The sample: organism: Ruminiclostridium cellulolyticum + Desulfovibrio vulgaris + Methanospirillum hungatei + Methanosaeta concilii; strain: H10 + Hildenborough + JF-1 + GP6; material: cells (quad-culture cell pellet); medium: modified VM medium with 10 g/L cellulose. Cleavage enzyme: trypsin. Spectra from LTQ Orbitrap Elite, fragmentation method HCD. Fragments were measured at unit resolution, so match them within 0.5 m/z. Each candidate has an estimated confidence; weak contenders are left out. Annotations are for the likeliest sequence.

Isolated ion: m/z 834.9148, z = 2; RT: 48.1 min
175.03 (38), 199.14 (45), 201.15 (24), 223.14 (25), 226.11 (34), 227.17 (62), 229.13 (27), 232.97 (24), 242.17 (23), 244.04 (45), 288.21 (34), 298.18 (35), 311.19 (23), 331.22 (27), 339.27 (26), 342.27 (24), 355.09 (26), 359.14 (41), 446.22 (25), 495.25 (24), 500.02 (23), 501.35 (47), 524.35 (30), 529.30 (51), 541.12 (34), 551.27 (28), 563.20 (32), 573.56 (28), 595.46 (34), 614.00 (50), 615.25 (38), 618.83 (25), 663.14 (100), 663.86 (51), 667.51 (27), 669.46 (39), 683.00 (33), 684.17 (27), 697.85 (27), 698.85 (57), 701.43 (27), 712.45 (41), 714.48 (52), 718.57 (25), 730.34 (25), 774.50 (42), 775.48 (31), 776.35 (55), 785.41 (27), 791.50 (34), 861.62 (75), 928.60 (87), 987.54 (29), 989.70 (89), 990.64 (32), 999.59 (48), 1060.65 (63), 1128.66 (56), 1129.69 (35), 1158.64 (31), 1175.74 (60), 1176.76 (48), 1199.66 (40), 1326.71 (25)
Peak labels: 331.22 [y3]; 501.35 [y5]; 714.48 [y7]; 861.62 [y8]; 989.70 [y10]; 495.25 [y10²⁺]; 1060.65 [y11]; 1175.74 [y12]; 201.15 [y2-NH3]; 223.14 [a2]; 990.64 [y10 13C]; 1176.76 [y12 13C]
Possible sequences:
1. YSNEDAGAFVNGLLAK	99%
Calculated monoisotopic mass: 1667.8155 Da | Mass error: -0.3 ppm